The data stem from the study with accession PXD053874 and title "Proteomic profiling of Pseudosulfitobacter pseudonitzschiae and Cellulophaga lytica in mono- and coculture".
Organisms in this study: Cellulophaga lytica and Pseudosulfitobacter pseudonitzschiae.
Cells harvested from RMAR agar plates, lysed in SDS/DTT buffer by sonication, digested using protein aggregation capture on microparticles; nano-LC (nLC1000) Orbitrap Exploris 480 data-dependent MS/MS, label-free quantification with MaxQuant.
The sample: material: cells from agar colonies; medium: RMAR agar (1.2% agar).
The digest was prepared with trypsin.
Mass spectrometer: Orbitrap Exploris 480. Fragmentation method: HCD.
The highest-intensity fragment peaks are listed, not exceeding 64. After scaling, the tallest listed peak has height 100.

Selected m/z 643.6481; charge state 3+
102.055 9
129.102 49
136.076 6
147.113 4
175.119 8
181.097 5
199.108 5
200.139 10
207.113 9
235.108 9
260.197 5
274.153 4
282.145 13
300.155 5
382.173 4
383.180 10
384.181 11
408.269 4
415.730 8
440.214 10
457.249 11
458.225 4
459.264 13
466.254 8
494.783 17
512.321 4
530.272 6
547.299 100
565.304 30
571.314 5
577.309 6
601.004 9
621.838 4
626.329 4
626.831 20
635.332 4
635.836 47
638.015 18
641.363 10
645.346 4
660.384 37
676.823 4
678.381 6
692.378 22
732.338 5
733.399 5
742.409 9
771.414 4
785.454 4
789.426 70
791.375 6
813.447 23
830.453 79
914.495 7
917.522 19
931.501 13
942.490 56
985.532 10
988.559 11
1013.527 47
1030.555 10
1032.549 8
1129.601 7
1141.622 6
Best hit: AYITQN[Deamidated]GSENGFEEKLK
Confidence: very low, 30%
Runners-up: AYITQNGSEN[Deamidated]GFEEKLK [very low, 20%]
The peaks do not settle the modification site.
Assignments (top candidate):
- 129.102: y1-H2O
- 207.113: a2
- 102.055: E immonium
- 235.108: b2
- 136.076: Y immonium
- 791.375: y14++
- 732.338: y13-NH3++
- 260.197: y2
- 676.823: y12++
- 147.113: y1